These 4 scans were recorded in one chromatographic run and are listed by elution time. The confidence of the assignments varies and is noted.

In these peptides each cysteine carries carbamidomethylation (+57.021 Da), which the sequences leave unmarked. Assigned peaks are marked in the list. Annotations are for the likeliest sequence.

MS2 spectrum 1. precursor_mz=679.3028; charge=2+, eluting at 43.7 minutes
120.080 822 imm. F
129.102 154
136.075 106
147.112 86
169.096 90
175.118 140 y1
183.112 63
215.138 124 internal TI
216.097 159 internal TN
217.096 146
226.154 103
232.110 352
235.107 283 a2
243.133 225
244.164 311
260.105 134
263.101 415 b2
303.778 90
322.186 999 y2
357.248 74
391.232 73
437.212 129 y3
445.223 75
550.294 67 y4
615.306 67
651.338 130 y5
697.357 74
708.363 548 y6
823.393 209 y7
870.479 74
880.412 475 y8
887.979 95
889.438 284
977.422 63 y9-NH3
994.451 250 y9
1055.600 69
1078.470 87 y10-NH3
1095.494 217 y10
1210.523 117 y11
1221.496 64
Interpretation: FDTNGDGTIDFR [very strong, 99%]
Mods: none; Precursor mass error: -2.6 ppm; Cleavages seen: 11 of 11; Protein match: Neurocalcin homolog isoform X1 (LOC116305731, A0A6P8IWQ5); Location: 72-83; Neutral mass: 1356.591 Da

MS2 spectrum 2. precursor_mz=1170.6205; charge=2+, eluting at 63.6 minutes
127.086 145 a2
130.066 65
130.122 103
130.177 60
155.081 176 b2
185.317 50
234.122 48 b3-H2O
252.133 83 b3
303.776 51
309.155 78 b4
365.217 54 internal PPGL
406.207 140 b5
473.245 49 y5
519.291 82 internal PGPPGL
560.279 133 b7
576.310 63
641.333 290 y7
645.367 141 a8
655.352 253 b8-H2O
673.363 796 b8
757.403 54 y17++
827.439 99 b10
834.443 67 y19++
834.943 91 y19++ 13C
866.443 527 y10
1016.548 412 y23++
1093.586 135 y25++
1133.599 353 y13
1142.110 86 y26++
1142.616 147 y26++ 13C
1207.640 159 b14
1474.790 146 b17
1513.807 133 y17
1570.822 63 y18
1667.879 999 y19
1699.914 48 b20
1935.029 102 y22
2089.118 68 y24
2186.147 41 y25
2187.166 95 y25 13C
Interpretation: GPPGPPGLPGPP[Oxidation]GLPGLPGAPAGPSGR [moderate, 65%]
Neutral mass: 2339.226 Da

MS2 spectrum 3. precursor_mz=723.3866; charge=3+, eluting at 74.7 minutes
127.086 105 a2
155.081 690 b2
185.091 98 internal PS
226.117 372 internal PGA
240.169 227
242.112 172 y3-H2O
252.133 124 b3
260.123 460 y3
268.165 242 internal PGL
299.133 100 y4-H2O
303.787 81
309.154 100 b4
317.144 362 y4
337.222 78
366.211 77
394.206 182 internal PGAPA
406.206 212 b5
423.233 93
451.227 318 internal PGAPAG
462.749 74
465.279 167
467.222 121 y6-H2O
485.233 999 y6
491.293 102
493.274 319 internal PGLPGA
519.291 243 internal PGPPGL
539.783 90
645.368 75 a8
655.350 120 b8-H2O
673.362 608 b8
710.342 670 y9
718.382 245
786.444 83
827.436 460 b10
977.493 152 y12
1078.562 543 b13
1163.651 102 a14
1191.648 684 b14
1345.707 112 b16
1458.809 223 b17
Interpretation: GPPGPPGLPGPPGLPGLPGAPAGPSG [very strong, 99%]
Mods: none; Precursor mass error: -2.1 ppm; Cleavages seen: 13 of 25; Protein match: Collagen alpha-1(IX) chain-like (LOC116296641, A0A6P8I6A9); Location: 99-124; Neutral mass: 2167.138 Da

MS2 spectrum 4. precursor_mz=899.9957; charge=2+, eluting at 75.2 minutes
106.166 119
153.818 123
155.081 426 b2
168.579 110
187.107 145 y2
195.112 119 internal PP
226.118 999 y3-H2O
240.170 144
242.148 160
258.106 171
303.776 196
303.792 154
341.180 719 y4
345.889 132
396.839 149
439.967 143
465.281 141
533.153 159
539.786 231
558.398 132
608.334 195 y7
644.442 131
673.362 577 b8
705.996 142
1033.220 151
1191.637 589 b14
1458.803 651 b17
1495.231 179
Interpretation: GPPGPPGLPGPPGLPGLPGAP [strong, 90%]
Mods: none; Precursor mass error: -0.5 ppm; Cleavages seen: 5 of 20; Protein match: Collagen alpha-1(IX) chain-like (LOC116296641, A0A6P8I6A9); Location: 99-119; Neutral mass: 1797.977 Da

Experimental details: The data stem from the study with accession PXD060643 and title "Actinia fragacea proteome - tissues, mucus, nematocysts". Organism: Actinia fragacea. Sample details: extract: SDT buffer protein extract, trypsin digest. Digestion: trypsin. The mass spectrometer used was Q Exactive HF, with HCD as the fragmentation method.